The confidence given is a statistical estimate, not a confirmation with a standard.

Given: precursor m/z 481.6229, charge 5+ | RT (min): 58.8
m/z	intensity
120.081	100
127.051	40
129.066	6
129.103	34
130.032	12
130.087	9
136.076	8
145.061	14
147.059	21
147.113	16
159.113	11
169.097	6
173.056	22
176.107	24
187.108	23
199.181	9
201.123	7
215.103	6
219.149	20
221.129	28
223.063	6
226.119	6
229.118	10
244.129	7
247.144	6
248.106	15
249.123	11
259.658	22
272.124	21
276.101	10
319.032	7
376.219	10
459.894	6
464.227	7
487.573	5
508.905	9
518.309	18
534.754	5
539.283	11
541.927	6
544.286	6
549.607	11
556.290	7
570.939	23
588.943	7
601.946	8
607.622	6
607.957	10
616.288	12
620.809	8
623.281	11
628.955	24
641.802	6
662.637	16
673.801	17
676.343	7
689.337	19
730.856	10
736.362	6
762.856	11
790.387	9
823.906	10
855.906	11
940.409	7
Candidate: GDVFTC(+71.04)SVM(+15.99)HEALHNHYTQK
Estimated probability: 99%
Also possible: none close
Mods: propionamide on C6 and oxidation on M9; Molecular formula: C103H154N30O33S2; Calculated mass: 2403.0736 Da; Precursor error: +1.9 ppm; Bonds covered: 16 of 19; Precursor neutral mass: 2403.078 Da
Peak labels: 120.081 = imm. F, 129.103 = y1-H2O+, 130.087 = y1-NH3+, 136.076 = imm. Y, 145.061 = a2+, 147.113 = y1+, 159.113 = internal SV-CO, 169.097 = internal SV-H2O, 173.056 = b2+, 187.108 = internal SV, 215.103 = internal DV, 219.149 = internal VF-CO, 221.129 = internal FT-CO, 226.119 = y5+++, 244.129 = a3+, 247.144 = internal VF, 248.106 = internal TC(+71.04)-CO, 249.123 = internal FT, 272.124 = b3+, 276.101 = internal TC(+71.04), 376.219 = y3+, 459.894 = y11+++, 464.227 = y7++, 508.905 = y12+++, 539.283 = y4+, 541.927 = y13+++, 556.290 = y9++, 570.939 = y14+++, 620.809 = y10++, 628.955 = y15+++, 662.637 = y16+++, 676.343 = y5+, 689.337 = y11++, 730.856 = y12-CH4SO++, 762.856 = y12++, 790.387 = y6+, 823.906 = y14-CH4SO++, 855.906 = y14++

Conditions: Source organism: Homo sapiens. Conditions of this sample: strain: LX-2; material: cell lysate; treatment: TGF-β1. enzyme=trypsin. These are HCD spectra acquired on Q Exactive.